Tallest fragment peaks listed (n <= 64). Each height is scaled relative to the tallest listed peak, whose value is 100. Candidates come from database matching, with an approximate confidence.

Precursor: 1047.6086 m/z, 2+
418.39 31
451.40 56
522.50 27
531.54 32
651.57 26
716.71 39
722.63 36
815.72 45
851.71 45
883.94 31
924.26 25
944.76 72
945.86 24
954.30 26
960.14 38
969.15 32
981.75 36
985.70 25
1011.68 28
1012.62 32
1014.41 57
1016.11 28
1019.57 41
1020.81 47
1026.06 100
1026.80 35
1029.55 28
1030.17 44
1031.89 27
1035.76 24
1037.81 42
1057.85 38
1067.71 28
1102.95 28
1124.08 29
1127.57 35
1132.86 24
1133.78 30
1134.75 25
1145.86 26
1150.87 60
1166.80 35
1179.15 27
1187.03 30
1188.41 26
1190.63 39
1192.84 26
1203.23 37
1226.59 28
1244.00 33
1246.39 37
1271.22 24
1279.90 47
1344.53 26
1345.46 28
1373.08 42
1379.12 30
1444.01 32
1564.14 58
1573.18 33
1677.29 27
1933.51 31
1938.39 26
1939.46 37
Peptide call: [TMTpro]-LIGQVEIWEAEAK[TMTpro]
Confidence in the match: confident, 99%
Chemical formula: C84[13C]14H158N18[15N]4O27 | Matched intensity: 40% | Bond coverage: 11 of 12 | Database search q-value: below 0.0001 | From protein: Nesprin-2 (SYNE2, Q8WXH0) | Location: 742-754 | Organism: Homo sapiens | Residues the ladder does not order: G3-Q4
Fragment annotation: 451.40: y1, 522.50: y2, 651.57: y3, 722.63: y4, 851.71: y5, 1037.81: y6, 1150.87: y7, 1279.90: y8, 1379.12: y9, 1564.14: y11, 1677.29: y12, 418.39: b1, 531.54: b2, 716.71: b4, 815.72: b5, 944.76: b6, 1057.85: b7, 1244.00: b8, 1373.08: b9, 1444.01: b10, 1573.18: b11, 1132.86: y7-H2O, 945.86: b6+i

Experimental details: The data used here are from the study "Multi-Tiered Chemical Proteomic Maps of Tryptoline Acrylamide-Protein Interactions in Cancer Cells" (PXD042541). The biological source of the sample is Homo sapiens. Sample conditions: strain: Ramos; material: cells. Enzymatic digestion was performed using trypsin. Fragmentation method: CID. Expect fragment mass errors of up to 0.5 m/z.